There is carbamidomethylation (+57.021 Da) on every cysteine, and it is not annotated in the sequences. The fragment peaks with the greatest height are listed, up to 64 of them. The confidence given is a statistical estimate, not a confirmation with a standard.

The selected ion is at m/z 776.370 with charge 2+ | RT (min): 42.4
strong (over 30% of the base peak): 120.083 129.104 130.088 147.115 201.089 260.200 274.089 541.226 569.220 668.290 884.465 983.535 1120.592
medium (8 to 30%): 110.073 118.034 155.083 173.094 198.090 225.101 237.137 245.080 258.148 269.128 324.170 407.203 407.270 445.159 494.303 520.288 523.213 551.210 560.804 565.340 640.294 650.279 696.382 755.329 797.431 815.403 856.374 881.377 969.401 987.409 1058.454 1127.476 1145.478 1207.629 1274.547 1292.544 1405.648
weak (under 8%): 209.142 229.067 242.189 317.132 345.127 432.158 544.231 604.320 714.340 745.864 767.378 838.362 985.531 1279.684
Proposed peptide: [Acetyl]-ACASHVSTMASFLK
Posterior probability: 90%
Mods: acetylation on the N-terminus; Chemical formula: C66H106N18O21S2; Calculated monoisotopic mass: 1550.7221 Da; Backbone bonds with an ion: 12 of 13; Protein's organism: Homo sapiens; Order not shown by the fragments: A1-C2
Identified fragments: 110.073 -> Imm-H; 120.083 -> Imm-F; 129.104 -> y1-18; 130.088 -> y1-17; 147.115 -> y1; 209.142 -> HV-28 internal; 225.101 -> SH internal; 237.137 -> HV internal; 242.189 -> y2-18; 260.200 -> y2; 274.089 -> b2; 317.132 -> a3; 324.170 -> SHV internal; 345.127 -> b3; 407.270 -> y3; 432.158 -> b4; 494.303 -> y4; 541.226 -> a5; 551.210 -> b5-18; 560.804 -> y10(2+); 565.340 -> y5; 569.220 -> b5; 604.320 -> y11(2+); 640.294 -> a6; 650.279 -> b6-18; 668.290 -> b6; 696.382 -> y6; 755.329 -> b7; 767.378 -> precursor-18(2+); 797.431 -> y7; 838.362 -> b8-18; 856.374 -> b8; 884.465 -> y8; 969.401 -> b9-18; 983.535 -> y9; 987.409 -> b9; 1058.454 -> b10; 1120.592 -> y10; 1127.476 -> b11-18; 1145.478 -> b11; 1207.629 -> y11; 1274.547 -> b12-18; 1292.544 -> b12; 1405.648 -> b13

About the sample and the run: Species: Homo sapiens. The peptide ions were fragmented by HCD.